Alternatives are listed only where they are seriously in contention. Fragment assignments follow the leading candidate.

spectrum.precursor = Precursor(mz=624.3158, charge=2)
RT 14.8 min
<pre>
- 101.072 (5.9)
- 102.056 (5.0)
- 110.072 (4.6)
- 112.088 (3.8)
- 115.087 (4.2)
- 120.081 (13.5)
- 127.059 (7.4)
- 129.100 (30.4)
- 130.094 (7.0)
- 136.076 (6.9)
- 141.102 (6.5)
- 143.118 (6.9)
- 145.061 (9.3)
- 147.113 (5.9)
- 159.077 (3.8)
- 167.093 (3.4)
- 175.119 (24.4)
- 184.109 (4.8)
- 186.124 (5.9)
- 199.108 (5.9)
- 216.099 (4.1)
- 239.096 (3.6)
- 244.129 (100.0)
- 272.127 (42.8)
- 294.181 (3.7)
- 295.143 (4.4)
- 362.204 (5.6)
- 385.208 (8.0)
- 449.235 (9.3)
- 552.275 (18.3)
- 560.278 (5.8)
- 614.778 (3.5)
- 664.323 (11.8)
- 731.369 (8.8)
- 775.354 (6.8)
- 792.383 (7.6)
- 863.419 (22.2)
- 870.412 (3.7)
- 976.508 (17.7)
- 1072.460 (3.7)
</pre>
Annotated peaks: Imm-Q (101.072), a1 (145.061), y1 (147.113), internal GT (159.077), y2-H2O (186.124), internal QS (216.099), a2 (244.129), b2 (272.127), y4 (362.204), b3 (385.208), y5 (449.235), y7 (664.323), y8-NH3 (775.354), y8 (792.383), y9 (863.419), y10 (976.508)
ID: [+57.0215]-DVIAQSQSGTGK - 0.65; alternatively D[+57.0215]VIAQSQSGTGK - 0.10
Precursor neutral mass: 1246.617 Da

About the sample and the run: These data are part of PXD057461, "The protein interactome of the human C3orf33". The biological source of the sample is Homo sapiens. The digest was prepared with trypsin. Instrument | Q Exactive.